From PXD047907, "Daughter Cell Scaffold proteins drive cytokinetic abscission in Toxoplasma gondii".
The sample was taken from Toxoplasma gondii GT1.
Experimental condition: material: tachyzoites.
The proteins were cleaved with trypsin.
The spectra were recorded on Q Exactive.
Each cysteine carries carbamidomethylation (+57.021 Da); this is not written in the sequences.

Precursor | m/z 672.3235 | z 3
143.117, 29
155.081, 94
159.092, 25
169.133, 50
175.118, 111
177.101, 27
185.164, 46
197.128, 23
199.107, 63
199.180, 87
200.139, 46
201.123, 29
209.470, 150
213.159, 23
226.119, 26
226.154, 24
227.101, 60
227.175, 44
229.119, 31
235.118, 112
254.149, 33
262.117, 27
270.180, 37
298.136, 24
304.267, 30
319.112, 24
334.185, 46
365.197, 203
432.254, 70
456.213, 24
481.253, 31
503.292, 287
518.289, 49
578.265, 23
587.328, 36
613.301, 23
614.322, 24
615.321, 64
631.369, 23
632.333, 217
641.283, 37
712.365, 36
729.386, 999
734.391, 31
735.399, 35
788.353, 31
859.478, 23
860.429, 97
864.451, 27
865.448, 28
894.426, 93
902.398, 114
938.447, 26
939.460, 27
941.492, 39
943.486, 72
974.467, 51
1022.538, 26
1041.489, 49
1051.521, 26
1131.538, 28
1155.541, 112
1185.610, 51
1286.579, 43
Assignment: GPVPHVFCFNMPEASAVR, probability 99%
Precursor error: -3.3 ppm | Explained intensity: 69% | Cleavages seen: 12 of 17 | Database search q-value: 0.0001 | Protein match: Uncharacterized protein (TGGT1_221470, S7UKF9) | Neutral mass: 2013.949 Da
Fragment ions: {"y1": 175.118, "y4": 432.254, "y5": 503.292, "y6": 632.333, "y7": 729.386, "y7++": 365.197, "y8": 860.429, "y9": 974.467, "y11++": 641.283, "b2": 155.081, "b3": 254.149, "b6": 587.328, "b7": 734.391, "b8": 894.426, "b9": 1041.489, "b10": 1155.541, "b11": 1286.579, "y6-H2O": 614.322, "y7-NH3": 712.365, "a3": 226.154, "internal-PV-CO": 169.133, "internal-PV": 197.128, "internal-PE-CO": 199.107, "internal-PE": 227.101, "internal-PH": 235.118, "internal-FN": 262.117, "internal-PEA": 298.136, "internal-VPH": 334.185, "internal-PHVF": 481.253, "internal-PHVFCF": 788.353}